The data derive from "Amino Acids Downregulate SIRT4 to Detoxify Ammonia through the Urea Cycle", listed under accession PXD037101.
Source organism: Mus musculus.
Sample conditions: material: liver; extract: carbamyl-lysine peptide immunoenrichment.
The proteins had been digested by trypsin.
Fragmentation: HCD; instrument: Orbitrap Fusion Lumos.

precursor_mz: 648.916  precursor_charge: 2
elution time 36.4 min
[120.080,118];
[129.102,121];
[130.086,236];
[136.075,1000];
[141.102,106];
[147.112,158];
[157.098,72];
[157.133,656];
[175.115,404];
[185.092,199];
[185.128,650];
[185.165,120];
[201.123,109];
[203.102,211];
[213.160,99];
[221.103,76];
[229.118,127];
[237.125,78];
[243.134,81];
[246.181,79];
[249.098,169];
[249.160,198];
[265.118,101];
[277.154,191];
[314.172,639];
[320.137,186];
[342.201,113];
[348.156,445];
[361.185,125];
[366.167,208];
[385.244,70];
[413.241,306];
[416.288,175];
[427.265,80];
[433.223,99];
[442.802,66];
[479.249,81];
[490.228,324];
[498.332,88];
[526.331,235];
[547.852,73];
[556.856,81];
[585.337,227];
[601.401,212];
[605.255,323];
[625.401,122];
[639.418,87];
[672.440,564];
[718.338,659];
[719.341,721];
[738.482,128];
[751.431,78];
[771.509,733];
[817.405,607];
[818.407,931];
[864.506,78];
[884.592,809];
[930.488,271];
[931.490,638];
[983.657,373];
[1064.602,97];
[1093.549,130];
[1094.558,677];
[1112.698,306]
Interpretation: ALEVLVAK[Carbamidomethyl]GLVK
Estimated confidence: moderate, 75%
Competing matches: n/a
Observed mass: 1295.817 Da
Labelled peaks: 884.59 y8+, 771.51 y7+, 157.13 a2+, 185.13 b2+, 314.17 b3+, 672.44 y6+, 983.66 y9+, 413.24 b4+, 1112.70 y10+, 130.09 y1-NH3+, 526.33 b5+, 601.40 y5+, 416.29 y4+, 147.11 y1+, 625.40 b6+, 129.10 y1-H2O+, 342.20 int LEV, 498.33 a5+, 556.86 y10++, 427.27 int AK[Carbamidomethyl]GL, 246.18 y2+, 864.51 b8-NH3+, 547.85 y10-H2O++, 385.24 a4+, 442.80 y8++